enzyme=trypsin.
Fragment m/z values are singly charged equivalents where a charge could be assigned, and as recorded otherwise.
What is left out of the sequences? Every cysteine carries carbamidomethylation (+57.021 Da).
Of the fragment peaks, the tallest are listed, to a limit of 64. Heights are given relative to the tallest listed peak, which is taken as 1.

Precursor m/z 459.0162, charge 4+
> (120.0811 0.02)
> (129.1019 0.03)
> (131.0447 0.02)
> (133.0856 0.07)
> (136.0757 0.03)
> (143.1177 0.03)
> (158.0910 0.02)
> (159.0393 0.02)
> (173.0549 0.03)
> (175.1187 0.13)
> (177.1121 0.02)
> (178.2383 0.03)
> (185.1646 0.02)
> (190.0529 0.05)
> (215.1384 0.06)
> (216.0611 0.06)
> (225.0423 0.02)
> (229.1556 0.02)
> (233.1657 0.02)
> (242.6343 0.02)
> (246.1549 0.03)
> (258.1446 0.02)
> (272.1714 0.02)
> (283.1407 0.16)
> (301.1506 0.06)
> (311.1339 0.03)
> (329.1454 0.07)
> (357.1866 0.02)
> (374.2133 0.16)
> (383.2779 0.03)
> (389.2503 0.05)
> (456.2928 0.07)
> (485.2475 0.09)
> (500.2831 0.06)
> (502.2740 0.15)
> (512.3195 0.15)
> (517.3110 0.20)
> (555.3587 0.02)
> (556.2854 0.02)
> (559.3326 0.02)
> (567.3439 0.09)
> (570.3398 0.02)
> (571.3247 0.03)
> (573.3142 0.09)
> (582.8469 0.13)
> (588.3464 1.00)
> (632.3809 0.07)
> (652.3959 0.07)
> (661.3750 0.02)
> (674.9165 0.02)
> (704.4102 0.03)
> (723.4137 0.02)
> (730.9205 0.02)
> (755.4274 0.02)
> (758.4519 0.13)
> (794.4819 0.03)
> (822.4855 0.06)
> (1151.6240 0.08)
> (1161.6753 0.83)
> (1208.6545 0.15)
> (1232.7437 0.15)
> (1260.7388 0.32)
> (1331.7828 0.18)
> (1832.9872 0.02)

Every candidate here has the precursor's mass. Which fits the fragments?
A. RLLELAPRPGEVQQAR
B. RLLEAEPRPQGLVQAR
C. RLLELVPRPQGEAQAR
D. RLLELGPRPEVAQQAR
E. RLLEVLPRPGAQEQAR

D, RLLELGPRPEVAQQAR. How many b and y ions does each candidate match? 9 for A, 6 for B, 7 for C, 13 for D and 6 for E.

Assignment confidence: 99%
Assignments: 1161.6753 [b10], 1260.7388 [b11], 1331.7828 [b12], 374.2133 [y3], 502.2740 [y4], 512.3195 [b4], 1232.7437 [a11], 1208.6545 [y11], 175.1187 [y1], 573.3142 [y5], 485.2475 [y4-NH3], 1151.6240 [y10], 383.2779 [b3], 246.1549 [y2], 661.3750 [y12^2], 357.1866 [y3-NH3], 556.2854 [y5-NH3], 158.0910 [y1-NH3]